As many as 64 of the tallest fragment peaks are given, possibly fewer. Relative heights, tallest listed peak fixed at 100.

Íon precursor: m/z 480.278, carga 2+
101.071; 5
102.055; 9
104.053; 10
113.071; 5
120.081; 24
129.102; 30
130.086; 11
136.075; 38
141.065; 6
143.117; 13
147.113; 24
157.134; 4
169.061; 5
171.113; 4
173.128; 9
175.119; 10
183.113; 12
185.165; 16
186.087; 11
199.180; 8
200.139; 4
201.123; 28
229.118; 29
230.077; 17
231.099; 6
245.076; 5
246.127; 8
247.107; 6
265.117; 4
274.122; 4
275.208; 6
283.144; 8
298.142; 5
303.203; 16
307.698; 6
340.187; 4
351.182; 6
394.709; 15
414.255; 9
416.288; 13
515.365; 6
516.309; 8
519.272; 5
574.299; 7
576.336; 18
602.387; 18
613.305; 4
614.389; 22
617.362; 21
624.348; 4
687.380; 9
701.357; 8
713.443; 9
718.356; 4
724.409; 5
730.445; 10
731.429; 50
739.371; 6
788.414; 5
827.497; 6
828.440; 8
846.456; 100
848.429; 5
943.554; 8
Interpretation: IDESVLGVK (0.90)
Intensity explained: 42%
Observed mass: 958.541 Da
Stretches of unproven order: S4-V5, G7-V8
Assigned peaks: 846.46 y8 | 731.43 y7 | 129.10 y1-H2O | 229.12 b2 | 201.12 a2 | 147.11 y1 | 602.39 y6 | 303.20 y3 | 416.29 y4 | 130.09 y1-NH3 | 102.06 imm E | 828.44 y8-H2O

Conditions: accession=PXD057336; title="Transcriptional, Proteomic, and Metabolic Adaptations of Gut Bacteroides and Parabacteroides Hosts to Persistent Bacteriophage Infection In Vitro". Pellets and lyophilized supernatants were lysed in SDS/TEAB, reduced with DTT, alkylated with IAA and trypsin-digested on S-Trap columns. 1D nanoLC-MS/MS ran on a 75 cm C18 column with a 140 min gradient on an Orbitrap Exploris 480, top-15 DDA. Digestion of the proteins employed trypsin. Peptides were fragmented with HCD and the spectra were recorded on Orbitrap Exploris 480.